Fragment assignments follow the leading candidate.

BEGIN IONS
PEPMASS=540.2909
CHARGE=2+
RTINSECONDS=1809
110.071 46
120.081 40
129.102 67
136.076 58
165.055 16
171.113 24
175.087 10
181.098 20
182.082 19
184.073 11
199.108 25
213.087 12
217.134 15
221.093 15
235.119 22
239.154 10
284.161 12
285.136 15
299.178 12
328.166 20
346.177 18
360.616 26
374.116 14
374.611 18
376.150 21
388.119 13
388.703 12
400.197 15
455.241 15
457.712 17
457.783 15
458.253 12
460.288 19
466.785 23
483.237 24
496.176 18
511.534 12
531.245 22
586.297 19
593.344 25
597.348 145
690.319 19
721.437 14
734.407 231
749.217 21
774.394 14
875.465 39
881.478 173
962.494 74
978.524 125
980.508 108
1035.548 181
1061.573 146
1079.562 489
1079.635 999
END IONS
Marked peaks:
y4: 460.29
y5 +H: 597.35
y5++: 299.18
y6 +H: 734.41
y7 +F: 881.48
y8 +P: 978.52
b2 +TP: 199.11
b3 +F: 346.18
b4 +H: 483.24
b6++ +HR: 388.70
b7 +V: 875.47
b8 +S: 962.49
b2-H2O: 181.10
b3-H2O: 328.17
a2: 171.11
a4: 455.24
imm(H): 110.07
imm(F): 120.08
Top hit: TPFHHRVSV
Estimated probability: 0.99
Chemical formula: C49H74N16O12
Mass error: +0.0 ppm
Explained intensity: 29%
From protein: Mediator of RNA polymerase II transcription subunit 13 (MED13, Q9UHV7)
Residues: 474-482
Taxon: Homo sapiens

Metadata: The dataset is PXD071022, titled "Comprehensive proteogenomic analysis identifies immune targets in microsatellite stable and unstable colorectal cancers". The biological material was derived from Homo sapiens. Conditions of this sample: material: primary tumor tissue (colon); clinical group: colorectal adenocarcinoma; extract: HLA class I peptides (W6/32 immunoprecipitation). Peptides analyzed as is, no protease digest. Instrument: Orbitrap Ascend.